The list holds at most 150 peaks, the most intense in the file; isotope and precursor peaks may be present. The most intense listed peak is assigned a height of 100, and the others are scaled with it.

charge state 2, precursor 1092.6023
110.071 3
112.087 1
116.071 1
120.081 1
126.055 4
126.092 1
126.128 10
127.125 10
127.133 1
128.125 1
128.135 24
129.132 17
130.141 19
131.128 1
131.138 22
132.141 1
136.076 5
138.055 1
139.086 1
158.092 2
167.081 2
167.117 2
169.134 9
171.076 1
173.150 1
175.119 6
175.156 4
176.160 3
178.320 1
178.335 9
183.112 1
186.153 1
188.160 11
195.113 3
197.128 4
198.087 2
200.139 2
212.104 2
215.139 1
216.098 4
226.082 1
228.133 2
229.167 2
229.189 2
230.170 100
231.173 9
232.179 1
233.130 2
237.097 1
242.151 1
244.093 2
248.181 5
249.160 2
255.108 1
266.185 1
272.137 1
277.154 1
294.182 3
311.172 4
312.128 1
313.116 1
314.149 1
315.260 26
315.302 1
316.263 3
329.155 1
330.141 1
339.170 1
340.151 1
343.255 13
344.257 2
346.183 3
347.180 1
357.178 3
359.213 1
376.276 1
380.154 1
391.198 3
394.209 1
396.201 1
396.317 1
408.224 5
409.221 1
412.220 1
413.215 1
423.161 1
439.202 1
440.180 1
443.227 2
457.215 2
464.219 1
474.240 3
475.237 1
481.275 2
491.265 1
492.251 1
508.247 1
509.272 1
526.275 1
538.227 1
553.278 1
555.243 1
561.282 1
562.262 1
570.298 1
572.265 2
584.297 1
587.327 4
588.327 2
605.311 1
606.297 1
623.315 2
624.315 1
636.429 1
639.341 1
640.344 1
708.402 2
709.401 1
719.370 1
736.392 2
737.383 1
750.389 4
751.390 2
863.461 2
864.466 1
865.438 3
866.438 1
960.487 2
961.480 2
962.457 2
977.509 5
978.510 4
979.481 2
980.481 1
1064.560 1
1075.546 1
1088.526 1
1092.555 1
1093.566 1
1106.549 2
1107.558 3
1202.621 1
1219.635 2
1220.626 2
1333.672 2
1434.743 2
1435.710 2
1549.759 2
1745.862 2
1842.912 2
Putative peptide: (+229.16)-IPPVNTNLENLYLQGNR, probability 99%
Mods: a TMT 6/10/11-plex tag on the N-terminus; Molecular formula: C94[13C]4H159N26[15N]O29; Error: -0.0 ppm; Intensity explained: 68%; Source protein: Fibromodulin (FMOD, Q06828); Protein positions: 308-324; Observed mass: 2183.190 Da
Matched peaks: R-NH3 immonium (112.087), reporter (126.128), reporter (127.125), reporter (127.133), reporter (128.125), reporter (128.135), reporter (129.132), reporter (130.141), reporter (131.138), reporter isotope (132.141), Y immonium (136.076), y1-NH3 (158.092), y1 (175.119), intact tag (230.170), intact tag isotope (231.173), intact tag 2nd isotope (232.179), y2-NH3 (272.137), PPV internal (294.182), PVN internal (311.172), NTN-H2O internal (312.128), a1 (315.260), a1 isotope (316.263), y3-NH3 (329.155), NTN internal (330.141), b1 (343.255), b1 isotope (344.257), y3 (346.183), NLE internal (357.178), NLY internal (391.198), PPVN internal (408.224), PVNT internal (412.220), LQGN internal (413.215), NTNL internal (443.227), y4-NH3 (457.215), y4 (474.240), PPVNT internal (509.272), y5-NH3 (570.298), y5 (587.327), y5 isotope (588.327), PPVNTN internal (623.315), PPVNTN internal isotope (624.315), b4 (636.429), PVNTNL internal (639.341), y6 (750.389), y6 isotope (751.390), y7 (863.461), y7 isotope (864.466), y8-NH3 (960.487), y8 (977.509), y8 isotope (978.510), y9-H2O (1088.526), y9 (1106.549), y9 isotope (1107.558), y10-NH3 (1202.621), y10 (1219.635), y11 (1333.672), y12 (1434.743)

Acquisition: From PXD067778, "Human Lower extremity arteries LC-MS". Sample origin: Homo sapiens. Digested with trypsin. The spectra come from TripleTOF 5600, and fragmentation was by HCD.